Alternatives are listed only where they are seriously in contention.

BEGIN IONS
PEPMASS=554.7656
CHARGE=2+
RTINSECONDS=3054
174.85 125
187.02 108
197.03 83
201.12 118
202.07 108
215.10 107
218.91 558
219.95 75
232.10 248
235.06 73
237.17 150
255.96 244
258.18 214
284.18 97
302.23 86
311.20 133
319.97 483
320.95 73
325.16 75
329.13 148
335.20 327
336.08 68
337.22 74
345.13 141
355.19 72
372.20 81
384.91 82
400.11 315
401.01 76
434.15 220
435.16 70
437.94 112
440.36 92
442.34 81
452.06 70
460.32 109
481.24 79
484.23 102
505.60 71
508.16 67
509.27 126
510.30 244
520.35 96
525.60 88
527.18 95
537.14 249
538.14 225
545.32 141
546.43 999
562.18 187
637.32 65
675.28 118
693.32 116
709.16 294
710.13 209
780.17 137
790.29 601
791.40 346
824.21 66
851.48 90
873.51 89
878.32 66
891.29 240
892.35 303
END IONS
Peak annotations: y2 = 335.20, y3 = 434.15, y4 = 562.18, y5 = 709.16, y5^2 = 355.19, y6 = 780.17, y7 = 851.48, b3 = 258.18, b4 = 329.13, b5 = 400.11, b7 = 675.28, b4-H2O = 311.20, b5 M+1 = 401.01, y3 M+1 = 435.16
Matches:
#1 AGEAAFQVC[+57.0215]R (confidence 99%)
Formula: C46H73N15O15S
Calculated monoisotopic mass: 1107.5131 Da
Share of listed intensity explained: 22%
Bonds covered: 6 of 9
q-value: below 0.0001
Protein match: Bifunctional NAD(P)H-hydrate repair enzyme Nnr (nnr, P31806)
Order not fixed by the main ion series: A1-E3, C9-R10

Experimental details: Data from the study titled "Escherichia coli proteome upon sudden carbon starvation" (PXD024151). Sample: Escherichia coli. Protease for the digest: trypsin. Spectra from LTQ Orbitrap Elite, fragmentation method CID. MS2 resolution: low (0.5 m/z tolerance).